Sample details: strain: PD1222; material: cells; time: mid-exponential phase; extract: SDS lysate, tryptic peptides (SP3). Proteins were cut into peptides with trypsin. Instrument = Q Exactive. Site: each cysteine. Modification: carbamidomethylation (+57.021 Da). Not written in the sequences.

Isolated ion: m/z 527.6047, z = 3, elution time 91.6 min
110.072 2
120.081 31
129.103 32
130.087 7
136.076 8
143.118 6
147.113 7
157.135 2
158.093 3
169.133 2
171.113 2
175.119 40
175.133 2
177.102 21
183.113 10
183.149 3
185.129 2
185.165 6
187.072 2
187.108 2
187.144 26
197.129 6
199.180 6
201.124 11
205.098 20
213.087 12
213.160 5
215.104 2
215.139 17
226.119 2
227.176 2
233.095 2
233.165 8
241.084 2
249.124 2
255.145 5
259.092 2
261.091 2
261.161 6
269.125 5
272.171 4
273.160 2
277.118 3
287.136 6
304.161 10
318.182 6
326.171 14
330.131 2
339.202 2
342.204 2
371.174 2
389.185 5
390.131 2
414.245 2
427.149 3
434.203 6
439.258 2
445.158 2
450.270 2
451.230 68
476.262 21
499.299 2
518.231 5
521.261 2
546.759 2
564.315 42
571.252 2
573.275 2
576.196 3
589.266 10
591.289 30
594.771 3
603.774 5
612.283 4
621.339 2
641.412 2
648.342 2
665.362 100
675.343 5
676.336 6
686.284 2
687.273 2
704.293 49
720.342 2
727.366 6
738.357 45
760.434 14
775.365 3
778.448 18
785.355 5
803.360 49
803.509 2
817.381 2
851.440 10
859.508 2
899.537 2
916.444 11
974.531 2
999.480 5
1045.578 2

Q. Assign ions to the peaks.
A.
imm F: 120.081
y1-NH3: 158.093
y1: 175.119
internal-VL-CO: 185.165
internal-AD: 187.072
internal-DV-CO: 187.108
internal-LT-CO: 187.144
internal-LT-H2O: 197.129
internal-VL: 213.160
internal-DV: 215.104
internal-LT: 215.139
y3++: 226.119
internal-ME-CO: 233.095
internal-LF-CO: 233.165
internal-EE-H2O: 241.084
internal-FE-CO: 249.124
internal-EE: 259.092
internal-ME: 261.091
internal-LF: 261.161
internal-FE: 277.118
y2-NH3: 287.136
y2: 304.161
internal-EEA: 330.131
b3-H2O: 371.174
b3: 389.185
internal-MEE: 390.131
y3-NH3: 434.203
y7++: 439.258
internal-EEAD: 445.158
y3: 451.230
b4: 518.231
y4: 564.315
b5-H2O: 571.252
b5: 589.266
y5-NH3: 648.342
y5: 665.362
b6-H2O: 686.284
b6: 704.293
y6-H2O: 760.434
a7: 775.365
y6: 778.448
b7-H2O: 785.355
b7: 803.360
y7-H2O: 859.508
b8: 916.444
y8-H2O: 974.531
b9-H2O: 999.480
y9-H2O: 1045.578

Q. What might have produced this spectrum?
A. KMEEADVLTLFER (confidence 99%)

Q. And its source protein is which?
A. ABC transporter related protein (Pden_1668, A1B2M1), residues 232 to 244.

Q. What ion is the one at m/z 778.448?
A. The peak at m/z 778.448 is y6: the last 6 residues (LTLFER), charge 1+.

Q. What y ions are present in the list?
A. y1, y2, y3, y4, y5, y6 and y7.

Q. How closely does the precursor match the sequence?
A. The calculated value is m/z 527.6045, and the resulting error is +0.4 ppm.